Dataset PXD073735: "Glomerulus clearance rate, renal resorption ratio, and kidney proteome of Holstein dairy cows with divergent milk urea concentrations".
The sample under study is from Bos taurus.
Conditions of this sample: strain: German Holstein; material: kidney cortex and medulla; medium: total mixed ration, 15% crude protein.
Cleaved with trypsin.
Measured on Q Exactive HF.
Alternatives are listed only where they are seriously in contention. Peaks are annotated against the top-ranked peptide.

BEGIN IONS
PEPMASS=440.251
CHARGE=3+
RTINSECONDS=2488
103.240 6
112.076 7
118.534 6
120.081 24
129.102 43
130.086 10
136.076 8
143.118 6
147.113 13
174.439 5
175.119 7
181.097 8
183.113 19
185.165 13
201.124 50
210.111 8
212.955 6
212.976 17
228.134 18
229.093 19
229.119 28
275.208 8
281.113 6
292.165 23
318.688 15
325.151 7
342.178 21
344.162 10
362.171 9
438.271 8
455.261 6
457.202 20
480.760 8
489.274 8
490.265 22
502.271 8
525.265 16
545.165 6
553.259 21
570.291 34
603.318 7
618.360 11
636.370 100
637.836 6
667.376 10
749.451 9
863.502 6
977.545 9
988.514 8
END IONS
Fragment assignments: 147.113 is y1; 275.208 is y2; 438.271 is y3; 636.370 is y5; 318.688 is y5++; 749.451 is y6; 863.502 is y7; 977.545 is y8; 489.274 is y8++; 603.318 is y10++; 229.119 is b2; 570.291 is b5; 129.102 is y1-H2O; 130.086 is y1-NH3; 618.360 is y5-H2O; 480.760 is y8-NH3++; 553.259 is b5-NH3; 201.124 is a2; 228.134 is IN internal; 229.093 is NN internal; 292.165 is YK internal; 342.178 is INN internal; 344.162 is PTY-H2O internal; 362.171 is PTY internal; 455.261 is INNI internal; 457.202 is DINN internal; 490.265 is PTYK internal; 136.076 is imm Y
Match: LDINNIPTYKK (very high)
Modifications: none; Elemental formula: C60H99N15O18; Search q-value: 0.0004; Protein: Calbindin (CALB1, P04467); Observed mass: 1317.731 Da; Order not fixed by the main ion series: P7-T8